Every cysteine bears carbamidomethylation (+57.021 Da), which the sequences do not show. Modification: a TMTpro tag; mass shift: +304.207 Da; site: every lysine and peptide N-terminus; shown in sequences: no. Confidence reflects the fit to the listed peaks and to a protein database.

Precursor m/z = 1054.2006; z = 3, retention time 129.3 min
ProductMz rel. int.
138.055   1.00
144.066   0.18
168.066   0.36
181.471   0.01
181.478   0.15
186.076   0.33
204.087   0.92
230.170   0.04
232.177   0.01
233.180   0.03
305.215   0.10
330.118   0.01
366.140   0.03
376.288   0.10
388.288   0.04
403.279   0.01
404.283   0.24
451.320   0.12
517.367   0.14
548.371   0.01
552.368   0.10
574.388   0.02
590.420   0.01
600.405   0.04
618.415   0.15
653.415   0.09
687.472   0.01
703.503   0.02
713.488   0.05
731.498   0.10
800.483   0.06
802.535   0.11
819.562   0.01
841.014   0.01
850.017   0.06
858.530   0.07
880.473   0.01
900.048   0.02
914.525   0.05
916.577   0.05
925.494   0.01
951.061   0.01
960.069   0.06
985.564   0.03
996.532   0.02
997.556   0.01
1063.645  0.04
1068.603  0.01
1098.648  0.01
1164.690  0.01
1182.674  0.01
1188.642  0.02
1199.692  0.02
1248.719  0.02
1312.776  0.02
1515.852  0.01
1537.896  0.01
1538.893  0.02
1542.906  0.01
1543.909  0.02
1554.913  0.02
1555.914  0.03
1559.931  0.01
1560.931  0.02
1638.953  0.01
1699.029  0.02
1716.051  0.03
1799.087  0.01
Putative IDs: {"VLTLANFTTK, glycosylated (about 1445 Da of glycan, composition uncertain)": "90%"}
Measured neutral mass: 3159.580 Da
Fragment assignments: 138.055 is HexNAc fragment oxonium | 144.066 is HexNAc fragment oxonium | 168.066 is HexNAc-2H2O oxonium | 186.076 is HexNAc-H2O oxonium | 204.087 is HexNAc oxonium | 305.215 is whole tag | 366.140 is HexHexNAc oxonium | 376.288 is a1+ | 404.283 is b1+ | 451.320 is y1+ | 517.367 is b2+ | 552.368 is y2+ | 590.420 is a3+ | 600.405 is b3-H2O+ | 618.415 is b3+ | 653.415 is y3+ | 703.503 is a4+ | 713.488 is b4-H2O+ | 731.498 is b4+ | 800.483 is y4+ | 802.535 is b5+ | 858.530 is Y0++ | 914.525 is y5+ | 916.577 is b6+ | 960.069 is Y1++ | 985.564 is y6+ | 1063.645 is b7+ | 1098.648 is y7+ | 1164.690 is b8+ | 1182.674 is y8-NH3+ | 1199.692 is y8+ | 1248.719 is b9-NH3+ | 1312.776 is y9+ | 1716.051 is Y0+

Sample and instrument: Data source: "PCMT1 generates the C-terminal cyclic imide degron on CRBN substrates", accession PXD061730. The study covers Homo sapiens and Mus musculus. The study tests whether the enzyme PCMT1 forms the C-terminal cyclic imide degron recognised by cereblon (CRBN), and how PCMT1 and CRBN regulate substrates such as GLUL and PPA1. The deposited runs are high-pH fractions of one TMT-multiplexed proteome of hippocampus from wild-type and Crbn knockout mice, with 4 mice per genotype. Sample details: run type: fraction series; material: hippocampus; tmt channels: wild type and Crbn knockout mice (4 each); fraction: 10. The proteins had been digested by trypsin. Setup: Orbitrap Eclipse, HCD.